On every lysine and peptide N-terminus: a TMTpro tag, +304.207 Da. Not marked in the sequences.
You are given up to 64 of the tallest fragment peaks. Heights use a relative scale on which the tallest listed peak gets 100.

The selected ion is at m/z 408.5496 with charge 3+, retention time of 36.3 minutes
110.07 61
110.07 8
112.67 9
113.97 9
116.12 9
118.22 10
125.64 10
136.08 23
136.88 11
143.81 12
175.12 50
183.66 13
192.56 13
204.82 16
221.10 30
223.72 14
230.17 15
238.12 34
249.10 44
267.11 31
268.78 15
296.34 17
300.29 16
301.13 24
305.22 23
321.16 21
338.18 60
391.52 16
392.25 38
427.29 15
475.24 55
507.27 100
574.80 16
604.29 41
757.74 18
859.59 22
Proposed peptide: SDIEHYR
ID confidence: 0.99
Mods: only the fixed ones
Chemical formula: C47[13C]7H83N13[15N]2O17
Theoretical neutral mass: 1222.6267 Da
Error: +0.2 ppm
Share of listed intensity explained: 66%
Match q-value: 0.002
Measured neutral mass: 1222.627 Da
Stretches of unproven order: none
Interpreted peaks:
110.07 61 imm. H
110.07 8 none
112.67 9 none
113.97 9 none
116.12 9 none
118.22 10 none
125.64 10 none
136.08 23 imm. Y
136.88 11 none
143.81 12 none
175.12 50 y1
183.66 13 none
192.56 13 none
204.82 16 none
221.10 30 none
223.72 14 none
230.17 15 none
238.12 34 y3²⁺
249.10 44 internal-EH-H2O
267.11 31 internal-EH
268.78 15 none
296.34 17 none
300.29 16 none
301.13 24 internal-HY
305.22 23 tag ion
321.16 21 y2-NH3
338.18 60 y2
391.52 16 none
392.25 38 b1
427.29 15 none
475.24 55 y3
507.27 100 b2
574.80 16 none
604.29 41 y4
757.74 18 none
859.59 22 none

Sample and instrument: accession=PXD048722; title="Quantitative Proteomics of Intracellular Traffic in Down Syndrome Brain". The sample material stems from Mus musculus. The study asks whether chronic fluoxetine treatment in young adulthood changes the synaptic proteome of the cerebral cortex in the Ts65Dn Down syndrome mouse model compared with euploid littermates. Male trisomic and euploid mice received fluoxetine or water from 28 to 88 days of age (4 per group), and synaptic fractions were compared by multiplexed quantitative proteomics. Sample conditions: strain: Ts65Dn x B6C3F1 offspring; material: cerebral cortex synaptic fraction; extract: Triton-insoluble synaptic fraction. Proteins were digested with trypsin. Data were collected on Orbitrap Fusion.